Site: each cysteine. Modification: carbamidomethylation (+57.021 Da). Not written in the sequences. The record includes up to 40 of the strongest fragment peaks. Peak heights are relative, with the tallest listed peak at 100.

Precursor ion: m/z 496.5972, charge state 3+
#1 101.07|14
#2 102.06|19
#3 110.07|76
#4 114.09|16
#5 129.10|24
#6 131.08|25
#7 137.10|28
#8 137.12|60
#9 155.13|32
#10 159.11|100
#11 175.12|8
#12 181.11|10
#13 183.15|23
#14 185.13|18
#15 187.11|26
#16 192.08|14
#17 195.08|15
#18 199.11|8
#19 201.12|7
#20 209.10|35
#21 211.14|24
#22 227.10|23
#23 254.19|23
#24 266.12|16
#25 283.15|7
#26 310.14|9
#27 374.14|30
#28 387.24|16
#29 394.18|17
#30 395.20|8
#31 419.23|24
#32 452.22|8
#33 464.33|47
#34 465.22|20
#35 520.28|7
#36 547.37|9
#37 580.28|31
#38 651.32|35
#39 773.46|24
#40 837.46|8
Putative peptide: SVAHGQAPEM(ox)PLVK(+8)
Est. probability: 98%
Formula: C58[13C]6H106N16[15N]2O20S
Calculated monoisotopic mass: 1486.7693 Da
Precursor error: +0.3 ppm
Share of listed intensity explained: 79%
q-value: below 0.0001
Protein match: Lysine-rich nucleolar protein 1 (KNOP1, Q1ED39)
Location: 52-65
Organism: Homo sapiens
Precursor neutral mass: 1486.770 Da
Peaks accounted for:
155.13 → y1
254.19 → y2
464.33 → y4
837.46 → y7
419.23 → y7²⁺
187.11 → b2
395.20 → b4
452.22 → b5
580.28 → b6
651.32 → b7
137.12 → y1-H2O
547.37 → y5-CH4SO
773.46 → y7-CH4SO
387.24 → y7-CH4SO²⁺
159.11 → a2
181.11 → int. AH-CO
183.15 → int. PL-CO
199.11 → int. PE-CO
209.10 → int. AH
211.14 → int. PL
227.10 → int. PE
266.12 → int. AHG
374.14 → int. PEM(ox)
394.18 → int. AHGQ
101.07 → imm(Q)
102.06 → imm(E)
110.07 → imm(H)

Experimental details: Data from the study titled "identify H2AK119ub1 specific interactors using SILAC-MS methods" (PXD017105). Organism(s): Homo sapiens. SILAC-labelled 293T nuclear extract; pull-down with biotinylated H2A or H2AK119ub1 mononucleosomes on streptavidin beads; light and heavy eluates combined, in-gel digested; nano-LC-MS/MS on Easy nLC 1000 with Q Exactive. Recorded for this sample: strain: HEK293T; material: nuclear extract pull-down; extract: mononucleosome pull-down, in-gel digest; bait: H2AK119ub1 mononucleosome and unmodified H2A mononucleosome mixed. The sample was digested using trypsin. How were the spectra acquired? On Q Exactive, using HCD.